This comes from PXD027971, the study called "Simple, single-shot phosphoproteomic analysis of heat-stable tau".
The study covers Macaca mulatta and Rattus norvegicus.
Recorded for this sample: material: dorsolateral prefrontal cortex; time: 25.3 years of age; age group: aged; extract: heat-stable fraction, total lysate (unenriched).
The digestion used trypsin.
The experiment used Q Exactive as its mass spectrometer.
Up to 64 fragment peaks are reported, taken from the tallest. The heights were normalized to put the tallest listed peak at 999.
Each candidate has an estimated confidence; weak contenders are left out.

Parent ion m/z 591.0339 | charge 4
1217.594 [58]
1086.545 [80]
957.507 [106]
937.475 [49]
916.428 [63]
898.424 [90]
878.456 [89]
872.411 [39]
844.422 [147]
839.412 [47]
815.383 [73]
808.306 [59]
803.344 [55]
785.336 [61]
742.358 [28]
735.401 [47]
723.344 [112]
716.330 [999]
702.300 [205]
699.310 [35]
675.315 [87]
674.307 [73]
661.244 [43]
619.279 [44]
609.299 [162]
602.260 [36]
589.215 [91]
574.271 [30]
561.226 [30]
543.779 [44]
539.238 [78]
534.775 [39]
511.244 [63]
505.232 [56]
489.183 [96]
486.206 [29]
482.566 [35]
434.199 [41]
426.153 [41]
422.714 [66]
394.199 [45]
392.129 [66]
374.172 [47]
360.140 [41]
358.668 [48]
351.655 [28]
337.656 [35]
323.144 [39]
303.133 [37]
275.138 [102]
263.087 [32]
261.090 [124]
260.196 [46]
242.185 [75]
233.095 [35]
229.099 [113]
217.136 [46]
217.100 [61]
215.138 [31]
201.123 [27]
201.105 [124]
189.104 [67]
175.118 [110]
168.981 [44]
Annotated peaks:
175.118,y1 +R
434.199,y4 +GSD
505.232,y5 +A
619.279,y6 +N
716.330,y7 +P
358.668,y7^2+
844.422,y8 +K
422.714,y8^2+
957.507,y9 +L
1086.545,y10 +E
543.779,y10^2+
1217.594,y11 +M
609.299,y11^2+
723.344,y13^2+ +PM
482.566,y13^3+
217.100,b2 +IC
539.238,b5 +ANH
702.300,b6 +Y
351.655,b6^2+
815.383,b7 +I
916.428,b8 +T
699.310,y7-NH3
534.775,y10-H2O^2+
898.424,b8-H2O
189.104,a2
511.244,a5
674.307,a6
201.105,int. PM-CO
215.138,int. IT
229.099,int. PM
233.095,int. ME-CO
242.185,int. LK
261.090,int. ME
263.087,int. MM
323.144,int. ANH
360.140,int. PMM
374.172,int. MEL
392.129,int. MME
426.153,int. CANH
486.206,int. ANHY
489.183,int. PMME
Best candidate: ICANHYITPMMELKPNAGSDR
Assignment confidence: 0.99
PTMs: none
Monoisotopic mass: 2360.1075 Da
Share of listed intensity explained: 77%
Backbone bonds with an ion: 14 of 20
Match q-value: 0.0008
Observed mass: 2360.106 Da
Order not shown by the fragments: I1-C2, A3-H5, P9-M10, G18-D20